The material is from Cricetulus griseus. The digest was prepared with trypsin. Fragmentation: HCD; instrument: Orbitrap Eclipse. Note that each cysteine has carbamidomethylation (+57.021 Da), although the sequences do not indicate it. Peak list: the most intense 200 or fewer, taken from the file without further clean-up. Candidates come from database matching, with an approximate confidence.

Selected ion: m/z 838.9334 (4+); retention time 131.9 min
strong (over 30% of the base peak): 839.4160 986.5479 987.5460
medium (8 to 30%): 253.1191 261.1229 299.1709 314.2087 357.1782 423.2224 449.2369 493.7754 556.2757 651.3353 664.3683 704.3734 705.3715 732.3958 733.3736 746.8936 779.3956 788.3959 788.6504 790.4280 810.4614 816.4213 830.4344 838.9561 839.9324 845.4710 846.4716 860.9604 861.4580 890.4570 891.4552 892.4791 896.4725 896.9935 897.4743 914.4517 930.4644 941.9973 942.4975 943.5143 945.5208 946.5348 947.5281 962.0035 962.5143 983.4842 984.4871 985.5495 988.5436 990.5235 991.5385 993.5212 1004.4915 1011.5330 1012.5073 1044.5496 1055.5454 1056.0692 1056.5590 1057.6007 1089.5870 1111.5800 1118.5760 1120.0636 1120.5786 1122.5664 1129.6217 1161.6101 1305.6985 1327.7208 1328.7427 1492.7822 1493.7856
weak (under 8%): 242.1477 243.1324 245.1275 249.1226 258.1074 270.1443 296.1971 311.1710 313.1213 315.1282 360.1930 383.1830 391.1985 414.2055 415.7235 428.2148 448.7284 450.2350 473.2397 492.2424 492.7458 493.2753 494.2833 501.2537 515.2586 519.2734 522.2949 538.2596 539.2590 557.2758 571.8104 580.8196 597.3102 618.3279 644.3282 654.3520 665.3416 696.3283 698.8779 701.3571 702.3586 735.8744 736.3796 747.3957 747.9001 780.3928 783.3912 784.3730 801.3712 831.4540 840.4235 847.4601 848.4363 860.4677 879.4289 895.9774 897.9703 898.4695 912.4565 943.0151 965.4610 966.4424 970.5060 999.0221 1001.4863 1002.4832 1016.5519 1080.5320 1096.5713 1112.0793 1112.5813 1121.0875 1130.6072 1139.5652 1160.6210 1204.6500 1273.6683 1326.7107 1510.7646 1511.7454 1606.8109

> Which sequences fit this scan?
LGQEQGTSLSLENLYLNPHEGLLLHFPYVA
Certainty: high, 98%

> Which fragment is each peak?
299.17: b(3)
315.13: int(GQE)
391.20: int(NLY)
428.21: b(4)
449.24: y(4)
538.26: b(5)-18
556.28: b(5)
557.28: b(5) 13C
696.33: b(7)-18
733.37: y(6)
746.89: y(13)(2+)
747.40: y(13)(2+) 13C
747.90: y(13)(2+) 13C2
801.37: b(8)
860.47: y(15)(2+)
914.45: b(9)
942.00: y(16)(2+)
942.50: y(16)(2+) 13C
983.48: b(10)-18
984.49: b(10)-18 13C
1001.49: b(10)
1002.48: b(10) 13C
1055.55: y(18)(2+)
1080.53: y(29)(3+)
1096.57: b(11)-18
1111.58: y(19)-17(2+)
1112.08: y(19)-17(2+) 13C
1112.58: y(19)-17(2+) 13C2
1120.06: y(19)(2+)
1129.62: y(10)
1492.78: y(13)
1493.79: y(13) 13C
1606.81: y(14)

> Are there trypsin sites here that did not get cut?
Missed cleavages: none.

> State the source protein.
Amino acid transporter heavy chain SLC3A2 (A0A8C2QQ95), residues 543 to 572 (other genes whose proteins hold it: 3).

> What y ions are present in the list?
y4, y6, y10, y13, y14, y15, y16, y18, y19 and y29.